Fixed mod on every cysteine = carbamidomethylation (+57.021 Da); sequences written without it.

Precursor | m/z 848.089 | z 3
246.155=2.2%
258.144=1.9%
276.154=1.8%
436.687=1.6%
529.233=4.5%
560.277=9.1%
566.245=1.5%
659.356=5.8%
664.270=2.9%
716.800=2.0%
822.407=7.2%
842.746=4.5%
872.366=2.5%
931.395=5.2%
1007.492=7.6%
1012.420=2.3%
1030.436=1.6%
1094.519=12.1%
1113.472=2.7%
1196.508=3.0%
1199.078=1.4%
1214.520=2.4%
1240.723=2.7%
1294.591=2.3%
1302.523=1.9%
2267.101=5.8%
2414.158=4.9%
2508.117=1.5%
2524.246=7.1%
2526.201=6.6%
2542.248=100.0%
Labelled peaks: 276.154: y2, 1240.723: y10, 529.233: b5, 931.395: b8, 1302.523: b11, 2267.101: b19, 258.144: y2-H2O, 2542.248: precursor
Proposed peptide: REGADWTDQQDLELRKPVEEK [tentative, 60%]
Neutral mass: 2541.245 Da

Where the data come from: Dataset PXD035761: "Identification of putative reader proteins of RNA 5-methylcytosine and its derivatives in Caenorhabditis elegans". The sample was obtained from Caenorhabditis elegans. Conditions of this sample: material: whole worm lysate, RNA bait pulldown; time: gravid adult; medium: NGM plates with E. coli HB101. The protease used was trypsin. Mass spectrometer used: Q Exactive. Multiply charged fragments may be listed at their singly charged m/z, since the data were charge-deconvoluted.